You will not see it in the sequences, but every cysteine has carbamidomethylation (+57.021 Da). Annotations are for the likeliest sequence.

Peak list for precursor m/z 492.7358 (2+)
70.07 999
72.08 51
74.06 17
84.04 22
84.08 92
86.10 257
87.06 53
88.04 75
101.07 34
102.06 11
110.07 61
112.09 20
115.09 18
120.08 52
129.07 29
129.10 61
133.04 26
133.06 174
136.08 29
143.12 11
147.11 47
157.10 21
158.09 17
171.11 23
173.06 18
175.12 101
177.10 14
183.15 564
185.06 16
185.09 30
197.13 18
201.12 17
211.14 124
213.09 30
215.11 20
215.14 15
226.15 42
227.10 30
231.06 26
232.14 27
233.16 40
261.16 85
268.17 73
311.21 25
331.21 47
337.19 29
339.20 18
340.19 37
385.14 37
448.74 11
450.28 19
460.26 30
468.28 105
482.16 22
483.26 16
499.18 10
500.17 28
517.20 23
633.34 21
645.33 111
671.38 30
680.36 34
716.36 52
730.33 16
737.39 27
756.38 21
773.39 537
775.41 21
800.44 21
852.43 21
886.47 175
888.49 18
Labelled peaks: 70.07 Imm-P, 84.04 Imm-E-18, 84.08 Imm-K-17, 86.10 Imm-L/I, 87.06 Imm-N, 88.04 Imm-D, 102.06 Imm-E, 133.06 y1, 226.15 b2, 231.06 y2-17, 337.19 b3-18, 340.19 int. PEL, 385.14 int. PDGD, 450.28 b4-18, 468.28 b4, 499.18 y5-18, 500.17 y5-17, 517.20 y5, 680.36 b6, 737.39 b7, 852.43 b8
Call: KPELPDGDN (weak, 55%); another sequence or form (weak, 45%)

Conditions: The biological source of the sample is Mus musculus. Conditions of this sample: strain: Pkd1 flox/flox; Pax8rtTA; TetOCre; material: primary kidney cell culture; extract: anti-Anks3 immunoprecipitate, 75 kDa gel band. The protease used was trypsin. Which instrument? Q Exactive Plus.